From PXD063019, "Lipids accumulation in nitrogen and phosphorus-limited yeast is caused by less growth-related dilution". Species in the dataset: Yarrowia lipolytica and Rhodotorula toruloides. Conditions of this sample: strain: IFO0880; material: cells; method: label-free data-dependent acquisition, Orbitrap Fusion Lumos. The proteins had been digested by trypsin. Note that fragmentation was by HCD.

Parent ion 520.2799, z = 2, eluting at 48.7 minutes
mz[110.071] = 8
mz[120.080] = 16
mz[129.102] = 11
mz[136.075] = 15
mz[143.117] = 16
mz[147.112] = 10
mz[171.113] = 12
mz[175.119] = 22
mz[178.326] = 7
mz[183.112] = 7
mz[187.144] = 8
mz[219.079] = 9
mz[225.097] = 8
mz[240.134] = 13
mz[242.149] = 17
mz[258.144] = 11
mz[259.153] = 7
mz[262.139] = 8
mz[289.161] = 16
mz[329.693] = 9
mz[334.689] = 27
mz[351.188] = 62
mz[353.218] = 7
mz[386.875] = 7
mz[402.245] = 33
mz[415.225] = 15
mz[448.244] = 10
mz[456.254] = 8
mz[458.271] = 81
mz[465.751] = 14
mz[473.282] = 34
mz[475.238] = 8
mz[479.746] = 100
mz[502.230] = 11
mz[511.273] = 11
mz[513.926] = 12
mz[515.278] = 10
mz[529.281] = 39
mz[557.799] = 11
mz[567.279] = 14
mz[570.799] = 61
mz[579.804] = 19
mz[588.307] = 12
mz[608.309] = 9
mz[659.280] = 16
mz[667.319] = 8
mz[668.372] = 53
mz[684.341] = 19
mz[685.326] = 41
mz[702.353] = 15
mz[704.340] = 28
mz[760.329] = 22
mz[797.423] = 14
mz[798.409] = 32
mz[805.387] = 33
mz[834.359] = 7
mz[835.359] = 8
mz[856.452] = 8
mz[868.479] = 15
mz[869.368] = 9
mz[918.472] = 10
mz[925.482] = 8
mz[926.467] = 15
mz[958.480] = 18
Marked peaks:
175.119  y1
242.149  b3
289.161  y2
402.245  y3
456.254  y8 2+
473.282  y4
511.273  precursor-H2O 2+
567.279  b6
588.307  y5
667.319  y6-H2O
685.326  y6
798.409  y7
Call: AGLIN(-nh3)DALNR
Match confidence: 0.75
Neutral mass: 1038.545 Da